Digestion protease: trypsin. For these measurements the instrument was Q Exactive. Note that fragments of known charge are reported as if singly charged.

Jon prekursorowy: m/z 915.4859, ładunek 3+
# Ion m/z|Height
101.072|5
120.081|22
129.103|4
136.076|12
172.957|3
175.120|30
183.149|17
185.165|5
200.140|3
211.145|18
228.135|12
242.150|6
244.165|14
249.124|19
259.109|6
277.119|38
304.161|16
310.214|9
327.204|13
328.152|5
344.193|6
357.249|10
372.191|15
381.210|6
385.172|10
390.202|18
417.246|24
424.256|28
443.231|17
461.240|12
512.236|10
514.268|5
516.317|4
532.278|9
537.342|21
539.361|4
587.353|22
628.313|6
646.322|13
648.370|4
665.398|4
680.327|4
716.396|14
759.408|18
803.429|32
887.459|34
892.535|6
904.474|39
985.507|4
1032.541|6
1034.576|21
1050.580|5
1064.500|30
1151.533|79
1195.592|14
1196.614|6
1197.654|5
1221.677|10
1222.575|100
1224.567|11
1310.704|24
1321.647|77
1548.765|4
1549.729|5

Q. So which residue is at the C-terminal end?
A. Arginine, symbol R.

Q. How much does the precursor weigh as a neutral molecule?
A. Applying (m/z − 1.00728) × 3 yields 2743.436 Da.

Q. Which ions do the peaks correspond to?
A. 175.120 y1 | 304.161 y2 | 417.246 y3 | 516.317 y4 | 587.353 y5 | 716.396 y6 | 803.429 y7 | 904.474 y8 | 1064.500 y9 | 1151.533 y10 | 1222.575 y11 | 1321.647 y12 | 1548.765 y14 | 277.119 b2 | 390.202 b3 | 461.240 b4 | 532.278 b5 | 646.322 b7 | 759.408 b8 | 887.459 b9 | 1310.704 b13 | 259.109 b2-H2O | 372.191 b3-H2O | 443.231 b4-H2O | 514.268 b5-H2O | 628.313 b7-H2O | 249.124 a2 | 183.149 internal-PL-CO | 200.140 internal-NI-CO | 211.145 internal-PL | 228.135 internal-NI | 242.150 internal-LQ | 310.214 internal-PLV | 327.204 internal-LVN | 424.256 internal-PLVN | 537.342 internal-PLVNI | 101.072 immonium Q | 120.081 immonium F

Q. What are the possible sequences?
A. EFIAAGGLQPLVNIVASC[Carbamidomethyl]TSEAVLER (0.90)

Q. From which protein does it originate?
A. Armadillo/beta-catenin-like repeat (Tb10.61.2450, Q388H0), residues 449 to 474.